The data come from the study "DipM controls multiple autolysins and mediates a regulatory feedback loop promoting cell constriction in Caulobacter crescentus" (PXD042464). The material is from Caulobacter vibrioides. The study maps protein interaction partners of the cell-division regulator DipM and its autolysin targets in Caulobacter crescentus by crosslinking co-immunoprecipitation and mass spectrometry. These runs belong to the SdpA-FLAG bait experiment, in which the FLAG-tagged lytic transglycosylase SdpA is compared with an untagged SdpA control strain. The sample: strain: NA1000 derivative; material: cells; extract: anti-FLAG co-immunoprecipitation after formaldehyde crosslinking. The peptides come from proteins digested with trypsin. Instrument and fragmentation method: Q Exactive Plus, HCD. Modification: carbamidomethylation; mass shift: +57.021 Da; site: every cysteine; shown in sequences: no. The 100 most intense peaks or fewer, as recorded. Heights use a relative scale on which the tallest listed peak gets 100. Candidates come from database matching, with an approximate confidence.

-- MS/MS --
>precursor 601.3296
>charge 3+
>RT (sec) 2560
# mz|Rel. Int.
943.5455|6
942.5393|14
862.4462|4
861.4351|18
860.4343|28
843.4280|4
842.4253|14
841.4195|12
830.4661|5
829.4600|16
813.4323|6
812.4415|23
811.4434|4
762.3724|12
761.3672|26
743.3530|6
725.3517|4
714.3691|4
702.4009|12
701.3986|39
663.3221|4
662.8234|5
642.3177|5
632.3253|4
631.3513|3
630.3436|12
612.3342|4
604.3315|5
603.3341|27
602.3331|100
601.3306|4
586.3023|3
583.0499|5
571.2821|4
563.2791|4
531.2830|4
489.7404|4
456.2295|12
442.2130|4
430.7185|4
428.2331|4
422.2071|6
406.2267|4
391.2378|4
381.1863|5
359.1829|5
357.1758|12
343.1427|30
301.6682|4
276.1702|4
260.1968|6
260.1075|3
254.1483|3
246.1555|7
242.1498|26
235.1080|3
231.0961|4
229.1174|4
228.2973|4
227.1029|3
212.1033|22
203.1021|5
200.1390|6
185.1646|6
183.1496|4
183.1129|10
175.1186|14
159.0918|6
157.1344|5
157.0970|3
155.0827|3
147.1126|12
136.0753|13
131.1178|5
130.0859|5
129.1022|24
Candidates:
- TEKTTAEVIQVPNMLK: 99%
Modifications: none
Molecular formula: C78H136N20O26S
Monoisotopic mass: 1800.9655 Da
Precursor error: +0.8 ppm
Intensity explained: 55%
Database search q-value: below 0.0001
Observed mass: 1800.967 Da
Order taken from the database: T1-E2, K3-A6, P12-N13
Annotation: 129.1022 y1-18 | 130.0859 y1-17 | 147.1126 y1 | 203.1021 a2 | 212.1033 internal PN | 229.1174 internal EV | 231.0961 b2 | 242.1498 internal IQ | 260.1968 y2 | 301.6682 y5^2+ | 343.1427 internal PNM | 381.1863 b7^2+ | 391.2378 y3 | 422.2071 b8-17^2+ | 430.7185 b8^2+ | 442.2130 internal VPNM | 456.2295 internal PNML | 601.3306 prec^3+ | 604.3315 a6 | 632.3253 b6 | 701.3986 y6 | 702.4009 y6 M+1 | 743.3530 b7-18 | 761.3672 b7 | 762.3724 b7 M+1 | 812.4415 y7-17 | 829.4600 y7 | 830.4661 y7 M+1 | 842.4253 b8-18 | 843.4280 b8-18 M+1 | 860.4343 b8 | 861.4351 b8 M+1 | 862.4462 b8 M+2 | 942.5393 y8 | 943.5455 y8 M+1